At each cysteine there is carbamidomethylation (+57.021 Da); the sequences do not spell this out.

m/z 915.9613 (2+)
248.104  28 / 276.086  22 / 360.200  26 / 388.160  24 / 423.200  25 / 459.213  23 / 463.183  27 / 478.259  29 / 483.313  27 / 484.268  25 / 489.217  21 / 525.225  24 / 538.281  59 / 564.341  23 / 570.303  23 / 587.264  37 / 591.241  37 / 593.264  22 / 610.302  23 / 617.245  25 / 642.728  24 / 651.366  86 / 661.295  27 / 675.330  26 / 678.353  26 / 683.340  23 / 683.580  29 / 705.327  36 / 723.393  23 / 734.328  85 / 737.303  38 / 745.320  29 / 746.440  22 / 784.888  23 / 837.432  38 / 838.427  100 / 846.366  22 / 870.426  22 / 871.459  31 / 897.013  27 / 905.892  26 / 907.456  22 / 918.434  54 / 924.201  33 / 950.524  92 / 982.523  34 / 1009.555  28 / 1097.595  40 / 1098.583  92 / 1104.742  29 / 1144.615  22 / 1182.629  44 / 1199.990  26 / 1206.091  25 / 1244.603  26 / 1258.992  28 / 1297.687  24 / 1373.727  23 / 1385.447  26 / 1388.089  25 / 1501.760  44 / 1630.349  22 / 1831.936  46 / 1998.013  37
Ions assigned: y4 (538.281) | y5 (651.366) | y7 (837.432) | y8 (950.524) | y9 (1097.595) | y12 (1501.760) | b4 (459.213) | b5 (587.264) | b6 (734.328) | y11-NH3(2+) (678.353) | prec-NH3(2+) (907.456) | internal-QFF (423.200)
Peptide matches:
1. TEVEQFFLDALYEVK - firm
Modified residues: none | Chemical formula: C86H127N17O27 | Monoisotopic mass: 1829.9087 Da | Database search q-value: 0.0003 | Protein: Basal body-orientation factor 1 (Bbof1, Q3V079) | Stretches of unproven order: T1-V3, D9-A10, Y12-K15

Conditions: Origin (species): Mus musculus. Sample details: material: sperm from caudal epididymis; time: 8 weeks old; multiplexed genotypes: Tmem232 knockout and wild type. Cleaved with trypsin. MS used: timsTOF Pro. Fragment m/z values are singly charged equivalents where a charge could be assigned, and as recorded otherwise.